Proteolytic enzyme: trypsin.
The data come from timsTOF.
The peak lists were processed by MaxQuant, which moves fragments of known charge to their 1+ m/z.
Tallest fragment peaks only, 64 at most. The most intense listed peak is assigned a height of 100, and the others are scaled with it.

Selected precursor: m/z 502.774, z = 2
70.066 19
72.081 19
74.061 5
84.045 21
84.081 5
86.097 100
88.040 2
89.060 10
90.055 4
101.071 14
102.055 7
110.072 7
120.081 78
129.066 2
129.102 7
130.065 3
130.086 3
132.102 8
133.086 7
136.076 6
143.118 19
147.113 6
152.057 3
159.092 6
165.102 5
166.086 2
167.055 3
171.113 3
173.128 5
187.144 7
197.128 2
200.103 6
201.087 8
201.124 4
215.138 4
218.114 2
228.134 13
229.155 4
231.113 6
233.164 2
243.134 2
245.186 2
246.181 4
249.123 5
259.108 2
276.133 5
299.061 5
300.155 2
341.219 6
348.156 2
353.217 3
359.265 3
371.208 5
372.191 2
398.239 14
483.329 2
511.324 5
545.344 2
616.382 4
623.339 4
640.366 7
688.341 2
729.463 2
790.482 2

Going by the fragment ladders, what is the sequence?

For precursor m/z 502.774 and charge 2+: neutral mass 1003.533 Da.

Take a proton (1.007) as the start and read the b series from the N-terminus:
b1 171.113: +170.106 = L/I with the terminal +57.02
b2 228.134: +57.021 = G
b3 341.219: +113.085 = L/I
b4 398.239: +57.020 = G
b5 511.324: +113.085 = L/I
b6 640.366: +129.042 = E
Last b ion to whole peptide (MH+, less water): 346.16 = unidentified residues

Together the steps give (cam)-LGLGLE(346.16 Da), with each open stretch written as its mass. Leu and Ile weigh the same, so both are written L.

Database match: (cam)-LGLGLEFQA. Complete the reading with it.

FQA accounts for the 346.16 gap (calc. 346.164).
The whole peptide comes to 1003.534 Da, against 1003.533 measured.

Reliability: very likely, 90%
Interpreted peaks: 86.097 imm. L/I, 120.081 imm. F, 84.045 imm. E-H2O, 143.118 a1, 398.239 b4, 101.071 imm. Q, 228.134 b2, 201.087 y2-NH3, 102.055 imm. E, 640.366 b6, 200.103 y2-H2O, 341.219 b3, 511.324 b5, 276.133 int(FQ), 90.055 y1, 215.138 int(LE-CO), 171.113 b1, 218.114 y2, 300.155 int(GLE), 243.134 int(LE), 483.329 a5, 348.156 y3-NH3